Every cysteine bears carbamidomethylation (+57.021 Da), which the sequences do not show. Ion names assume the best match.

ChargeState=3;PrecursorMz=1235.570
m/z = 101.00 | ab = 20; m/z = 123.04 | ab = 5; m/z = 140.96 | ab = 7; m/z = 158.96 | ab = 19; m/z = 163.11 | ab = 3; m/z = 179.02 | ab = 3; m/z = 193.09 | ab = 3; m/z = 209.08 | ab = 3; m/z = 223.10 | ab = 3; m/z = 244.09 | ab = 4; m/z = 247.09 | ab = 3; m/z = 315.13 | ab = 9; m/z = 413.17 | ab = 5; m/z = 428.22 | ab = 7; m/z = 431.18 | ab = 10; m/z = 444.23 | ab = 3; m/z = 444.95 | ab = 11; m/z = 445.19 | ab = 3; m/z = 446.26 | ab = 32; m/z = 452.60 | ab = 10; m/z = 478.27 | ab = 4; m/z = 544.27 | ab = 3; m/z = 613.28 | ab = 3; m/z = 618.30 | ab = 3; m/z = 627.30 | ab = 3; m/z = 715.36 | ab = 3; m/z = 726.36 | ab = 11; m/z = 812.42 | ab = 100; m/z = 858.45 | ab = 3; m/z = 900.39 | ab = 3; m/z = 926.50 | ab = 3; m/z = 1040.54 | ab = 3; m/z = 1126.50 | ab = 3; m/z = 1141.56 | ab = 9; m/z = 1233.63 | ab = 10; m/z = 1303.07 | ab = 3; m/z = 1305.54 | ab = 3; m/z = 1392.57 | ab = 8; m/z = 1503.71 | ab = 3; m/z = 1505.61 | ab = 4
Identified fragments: 618.30 (y6); 715.36 (y7 +P); 812.42 (y8 +P); 1040.54 (y10 +DI); 1141.56 (y11 +T); 1503.71 (y14 +TNF); 431.18 (b4); 544.27 (b5 +I); 413.17 (b4-H2O); 627.30 (b6-H2O); 726.36 (b7-H2O)
Best candidate: DDSIITVLTGN[Deamidated]GDYYSSGNDLTNFTDIPPGGVEEK
Chance of being right: 45%
Alternatives: DDSIITVLTGNGDYYSSGN[Deamidated]DLTNFTDIPPGGVEEK - 10%; DDSIITVLTGNGDYYSSGNDLTN[Deamidated]FTDIPPGGVEEK - 5%; anything else - 40%
The site of the modification is ambiguous.
Precursor neutral mass: 3703.688 Da

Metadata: Derived from Homo sapiens. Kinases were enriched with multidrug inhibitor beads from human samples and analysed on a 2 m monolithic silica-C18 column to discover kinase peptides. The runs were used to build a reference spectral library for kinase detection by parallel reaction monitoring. Experimental condition: extract: multidrug inhibitor bead kinase enrichment; method: 2 m monolithic silica-C18 column, Q Exactive. The peptides result from digestion with trypsin. Note that fragmentation was by HCD.